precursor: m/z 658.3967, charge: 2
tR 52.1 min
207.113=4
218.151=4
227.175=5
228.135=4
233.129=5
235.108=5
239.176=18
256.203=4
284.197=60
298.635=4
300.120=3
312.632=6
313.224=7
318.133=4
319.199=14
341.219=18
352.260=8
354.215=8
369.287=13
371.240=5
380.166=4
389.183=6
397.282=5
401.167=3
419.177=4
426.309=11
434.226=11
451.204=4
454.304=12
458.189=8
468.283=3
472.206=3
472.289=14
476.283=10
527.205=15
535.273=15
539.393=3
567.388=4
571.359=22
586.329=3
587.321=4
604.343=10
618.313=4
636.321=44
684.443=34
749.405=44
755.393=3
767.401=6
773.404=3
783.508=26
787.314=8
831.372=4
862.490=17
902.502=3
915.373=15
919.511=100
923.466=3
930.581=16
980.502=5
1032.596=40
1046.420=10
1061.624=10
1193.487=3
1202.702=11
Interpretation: IGIIGLITTDTAK [99%]
Modified residues: none
Chemical formula: C59H106N14O19
Calculated mass: 1314.7759 Da
Share of listed intensity explained: 58%
Bond coverage: 10 of 12
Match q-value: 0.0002
Measured neutral mass: 1314.779 Da
Interpreted peaks: {"218.151": "y2", "227.175": "int II", "256.203": "a3", "284.197": "b3", "300.120": "int TTD-H2O", "318.133": "int TTD", "319.199": "y3", "341.219": "int GIIG", "369.287": "a4", "397.282": "b4", "419.177": "int TTDT", "426.309": "a5", "434.226": "y4", "454.304": "b5", "535.273": "y5", "539.393": "a6", "567.388": "b6", "618.313": "y6-H2O", "636.321": "y6", "749.405": "y7", "862.490": "y8", "919.511": "y9", "1032.596": "y10", "1202.702": "y12"}

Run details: Organism(s): Galleria mellonella. The sample: material: saliva; time: larva; medium: beeswax. Digestion protease: trypsin. Analysis was carried out on Q Exactive HF.